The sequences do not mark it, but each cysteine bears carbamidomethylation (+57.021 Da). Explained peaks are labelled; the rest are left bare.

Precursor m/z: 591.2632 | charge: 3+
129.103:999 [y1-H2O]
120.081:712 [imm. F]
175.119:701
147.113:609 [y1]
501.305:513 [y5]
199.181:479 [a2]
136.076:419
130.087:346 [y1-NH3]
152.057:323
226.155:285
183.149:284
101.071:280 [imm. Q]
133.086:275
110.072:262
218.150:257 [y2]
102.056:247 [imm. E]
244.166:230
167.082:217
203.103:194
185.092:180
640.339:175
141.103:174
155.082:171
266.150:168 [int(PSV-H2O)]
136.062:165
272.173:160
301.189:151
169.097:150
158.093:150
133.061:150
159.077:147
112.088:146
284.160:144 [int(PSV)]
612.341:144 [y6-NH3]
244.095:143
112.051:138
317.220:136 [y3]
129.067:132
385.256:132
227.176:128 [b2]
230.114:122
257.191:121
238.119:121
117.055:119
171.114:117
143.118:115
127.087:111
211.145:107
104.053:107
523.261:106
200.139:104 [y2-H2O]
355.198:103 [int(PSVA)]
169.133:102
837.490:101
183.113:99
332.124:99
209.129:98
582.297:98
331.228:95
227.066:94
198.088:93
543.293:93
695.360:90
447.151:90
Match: LIDFS[Phospho]DEQDQPSVAK
How sure: 90%
Mods: phosphorylation on S5
Molecular formula: C73H115N18O31P
Calculated mass: 1770.7713 Da
Explained intensity: 40%
Bond coverage: 5 of 14
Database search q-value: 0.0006
Observed mass: 1770.768 Da
Residues the ladder does not order: D3-Q10, P11-S12

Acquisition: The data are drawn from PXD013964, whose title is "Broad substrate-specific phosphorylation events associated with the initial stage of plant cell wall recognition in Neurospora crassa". Sample origin: Neurospora crassa. Experimental condition: strain: FGSC 2489; genotype: wild type; medium: Vogel's salts, pre-grown on 2% sucrose; treatment: D-xylose; dose: 2 mM; time: 2 minute; extract: IMAC phosphopeptide enrichment. The proteins were cleaved with trypsin. The spectra were recorded on Q Exactive.